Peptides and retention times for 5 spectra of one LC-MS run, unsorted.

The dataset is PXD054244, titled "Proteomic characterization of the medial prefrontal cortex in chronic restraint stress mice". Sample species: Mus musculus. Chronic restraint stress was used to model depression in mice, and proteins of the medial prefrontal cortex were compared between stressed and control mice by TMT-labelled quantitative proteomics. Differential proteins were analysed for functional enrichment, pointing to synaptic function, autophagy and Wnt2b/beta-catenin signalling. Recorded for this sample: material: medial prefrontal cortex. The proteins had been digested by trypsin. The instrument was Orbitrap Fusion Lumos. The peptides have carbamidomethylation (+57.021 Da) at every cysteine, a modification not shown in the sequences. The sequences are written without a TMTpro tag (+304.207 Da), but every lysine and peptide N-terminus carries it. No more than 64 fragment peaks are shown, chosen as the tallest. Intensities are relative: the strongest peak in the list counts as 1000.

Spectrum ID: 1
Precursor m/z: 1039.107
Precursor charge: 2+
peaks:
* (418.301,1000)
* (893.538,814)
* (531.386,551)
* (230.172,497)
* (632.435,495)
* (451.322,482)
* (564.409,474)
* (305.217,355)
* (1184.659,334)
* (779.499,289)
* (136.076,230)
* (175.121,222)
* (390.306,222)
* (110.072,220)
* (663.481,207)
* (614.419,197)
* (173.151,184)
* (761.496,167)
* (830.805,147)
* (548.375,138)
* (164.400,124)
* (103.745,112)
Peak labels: 136.076 is immonium Y | 305.217 is whole tag | 390.306 is a1 | 418.301 is b1 | 451.322 is y1 | 531.386 is b2 | 564.409 is y2 | 614.419 is b3-H2O | 632.435 is b3 | 663.481 is y3 | 761.496 is b4-H2O | 779.499 is b4 | 893.538 is b5 | 1184.659 is y7
Call: LLTFNPTYCVLK
Estimated confidence: confident, 99%
Eluted at 54.2 min

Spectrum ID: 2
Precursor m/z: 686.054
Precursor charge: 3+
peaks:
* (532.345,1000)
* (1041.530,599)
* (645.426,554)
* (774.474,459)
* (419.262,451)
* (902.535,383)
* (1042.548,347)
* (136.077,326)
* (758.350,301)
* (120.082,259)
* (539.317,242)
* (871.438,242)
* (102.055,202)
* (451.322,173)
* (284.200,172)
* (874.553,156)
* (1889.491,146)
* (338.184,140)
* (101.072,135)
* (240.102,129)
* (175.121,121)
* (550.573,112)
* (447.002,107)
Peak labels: 101.072 is immonium Q | 102.055 is immonium E | 136.077 is immonium Y | 175.121 is y1 | 284.200 is IGL internal | 338.184 is y2 | 419.262 is b1 | 532.345 is b2 | 645.426 is b3 | 758.350 is y5 | 774.474 is b4 | 871.438 is y6 | 902.535 is b5 | 1041.530 is y8
Call: NLIEQIGLLYQEYR
Estimated confidence: confident, 99%
Eluted at 59.5 min

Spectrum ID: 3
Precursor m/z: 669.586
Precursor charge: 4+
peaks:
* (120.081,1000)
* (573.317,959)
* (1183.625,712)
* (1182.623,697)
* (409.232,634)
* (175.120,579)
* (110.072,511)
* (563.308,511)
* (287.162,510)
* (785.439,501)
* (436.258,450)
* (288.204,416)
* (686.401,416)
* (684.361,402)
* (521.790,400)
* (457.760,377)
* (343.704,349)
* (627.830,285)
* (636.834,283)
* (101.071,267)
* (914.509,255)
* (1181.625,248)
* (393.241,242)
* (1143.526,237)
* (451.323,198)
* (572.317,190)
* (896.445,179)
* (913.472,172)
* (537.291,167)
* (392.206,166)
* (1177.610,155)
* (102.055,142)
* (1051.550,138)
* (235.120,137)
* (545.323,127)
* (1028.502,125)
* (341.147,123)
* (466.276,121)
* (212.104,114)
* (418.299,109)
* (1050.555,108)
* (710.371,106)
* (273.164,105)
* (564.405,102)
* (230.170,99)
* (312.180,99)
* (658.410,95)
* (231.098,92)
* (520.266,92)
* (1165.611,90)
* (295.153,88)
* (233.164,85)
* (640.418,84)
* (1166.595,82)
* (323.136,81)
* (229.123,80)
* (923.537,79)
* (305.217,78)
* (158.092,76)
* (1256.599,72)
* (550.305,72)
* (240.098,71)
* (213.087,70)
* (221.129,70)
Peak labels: 101.071 is immonium Q | 102.055 is immonium E | 110.072 is immonium H | 120.081 is immonium F | 158.092 is y1-NH3 | 175.120 is y1 | 213.087 is TE-H2O internal | 231.098 is TE internal | 235.120 is PH internal | 287.162 is b2++ | 295.153 is y2-NH3 | 305.217 is whole tag | 312.180 is y2 | 343.704 is b3++ | 392.206 is y3-NH3 | 393.241 is b4++ | 409.232 is y3 | 436.258 is b1 | 457.760 is b5++ | 520.266 is y4-NH3 | 521.790 is b6++ | 537.291 is y4 | 545.323 is a2 | 563.308 is b7-H2O++ | 572.317 is b7++ | 573.317 is b2 | 627.830 is b8-H2O++ | 636.834 is b8++ | 658.410 is a3 | 684.361 is y5 | 686.401 is b3 | 710.371 is b9++ | 896.445 is y7-NH3 | 913.472 is y7 | 914.509 is b5 | 1028.502 is y8 | 1143.526 is y9 | 1256.599 is y10
Call: MHIVEQTEFIDDQTFQPHR
Estimated confidence: confident, 99%
Eluted at 39.3 min

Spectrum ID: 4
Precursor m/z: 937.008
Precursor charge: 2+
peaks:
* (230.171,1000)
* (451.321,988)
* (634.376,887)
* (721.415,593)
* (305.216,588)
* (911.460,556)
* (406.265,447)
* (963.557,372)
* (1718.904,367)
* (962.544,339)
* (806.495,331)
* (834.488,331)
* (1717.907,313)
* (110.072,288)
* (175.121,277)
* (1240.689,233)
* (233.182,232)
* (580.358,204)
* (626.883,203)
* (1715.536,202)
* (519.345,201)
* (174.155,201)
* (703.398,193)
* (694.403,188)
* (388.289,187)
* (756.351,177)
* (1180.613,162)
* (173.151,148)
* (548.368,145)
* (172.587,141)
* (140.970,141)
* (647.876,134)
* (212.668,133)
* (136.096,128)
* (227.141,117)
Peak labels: 305.216 is whole tag | 406.265 is b1 | 451.321 is y1 | 519.345 is b2 | 580.358 is y2 | 634.376 is b3 | 694.403 is y3 | 703.398 is b4-H2O | 721.415 is b4 | 806.495 is a5 | 834.488 is b5 | 911.460 is y5 | 962.544 is b6
Call: TLDSLQGCNEK
Estimated confidence: confident, 99%
Eluted at 31.9 min

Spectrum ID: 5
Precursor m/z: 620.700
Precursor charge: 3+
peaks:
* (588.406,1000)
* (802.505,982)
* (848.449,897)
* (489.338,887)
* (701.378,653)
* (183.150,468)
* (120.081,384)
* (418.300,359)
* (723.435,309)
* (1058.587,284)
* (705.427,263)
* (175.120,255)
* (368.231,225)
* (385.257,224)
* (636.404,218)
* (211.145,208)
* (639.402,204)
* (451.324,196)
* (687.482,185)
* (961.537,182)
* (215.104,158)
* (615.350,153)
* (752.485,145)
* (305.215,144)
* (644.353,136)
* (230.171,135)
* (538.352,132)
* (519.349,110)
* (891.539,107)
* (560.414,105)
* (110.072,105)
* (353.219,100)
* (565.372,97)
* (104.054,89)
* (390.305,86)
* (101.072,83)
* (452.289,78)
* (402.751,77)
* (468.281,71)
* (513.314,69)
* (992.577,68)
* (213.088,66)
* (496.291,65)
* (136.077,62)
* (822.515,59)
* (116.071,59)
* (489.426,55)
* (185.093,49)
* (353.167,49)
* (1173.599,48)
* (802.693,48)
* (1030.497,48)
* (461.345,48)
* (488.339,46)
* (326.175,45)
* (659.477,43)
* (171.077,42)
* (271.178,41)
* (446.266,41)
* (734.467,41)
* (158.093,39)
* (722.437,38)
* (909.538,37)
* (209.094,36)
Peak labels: 101.072 is immonium Q | 104.054 is immonium M | 120.081 is immonium F | 158.093 is y1-NH3 | 175.120 is y1 | 183.150 is PL-CO internal | 185.093 is DP-CO internal | 211.145 is PL internal | 213.088 is DP internal | 215.104 is VD internal | 271.178 is y2-NH3 | 305.215 is whole tag | 326.175 is DPL internal | 368.231 is y3-NH3 | 385.257 is y3 | 390.305 is a1 | 418.300 is b1 | 461.345 is a2 | 489.338 is b2 | 496.291 is y4-NH3 | 513.314 is y4 | 560.414 is a3 | 588.406 is b3 | 644.353 is y5 | 659.477 is a4 | 687.482 is b4 | 701.378 is y6 | 802.505 is b5 | 848.449 is y7 | 961.537 is y8 | 1058.587 is y9
Call: LAVVDPLFGMQPIR
Estimated confidence: confident, 99%
Looks chimeric with: FLASVSTVLTSK, 3+, precursor 621.05. Ions: 451.324 is y1 | 538.352 is y2 | 565.372 is b2 | 636.404 is b3 | 639.402 is y3 | 723.435 is b4 | 752.485 is y4 | 909.538 is b6
Eluted at 57.7 min